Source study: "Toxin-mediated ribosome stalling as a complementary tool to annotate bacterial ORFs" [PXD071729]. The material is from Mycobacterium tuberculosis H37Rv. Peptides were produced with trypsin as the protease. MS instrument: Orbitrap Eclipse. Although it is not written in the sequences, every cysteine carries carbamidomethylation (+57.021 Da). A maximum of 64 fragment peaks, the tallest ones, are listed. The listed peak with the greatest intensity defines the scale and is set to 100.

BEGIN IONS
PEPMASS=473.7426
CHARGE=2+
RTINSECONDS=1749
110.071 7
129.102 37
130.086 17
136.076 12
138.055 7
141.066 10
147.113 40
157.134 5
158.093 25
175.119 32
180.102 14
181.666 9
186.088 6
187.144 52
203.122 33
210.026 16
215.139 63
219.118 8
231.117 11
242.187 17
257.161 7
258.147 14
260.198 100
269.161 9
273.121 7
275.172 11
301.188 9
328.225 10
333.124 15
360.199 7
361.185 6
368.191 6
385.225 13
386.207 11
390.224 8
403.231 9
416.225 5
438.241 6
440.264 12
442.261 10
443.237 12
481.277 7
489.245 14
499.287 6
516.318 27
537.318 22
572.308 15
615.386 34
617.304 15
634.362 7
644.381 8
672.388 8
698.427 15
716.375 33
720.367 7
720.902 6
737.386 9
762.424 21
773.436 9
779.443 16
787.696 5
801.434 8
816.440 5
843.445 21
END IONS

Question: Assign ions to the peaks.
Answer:
158.093,y1-NH3
175.119,y1
203.122,a2
231.117,b2
273.121,y2-NH3
361.185,y3
489.245,y4
617.304,y5
716.375,y6

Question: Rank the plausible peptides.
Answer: {"MVVQQADR": "confident, 99%"}
Likely interfering peptide: NAM[+15.9949]VLQQK [z=2] - y1 147.113, b2 186.088, y2 275.172, b3 333.124, y3 403.231, y4 516.318, y5 615.386, y6 762.424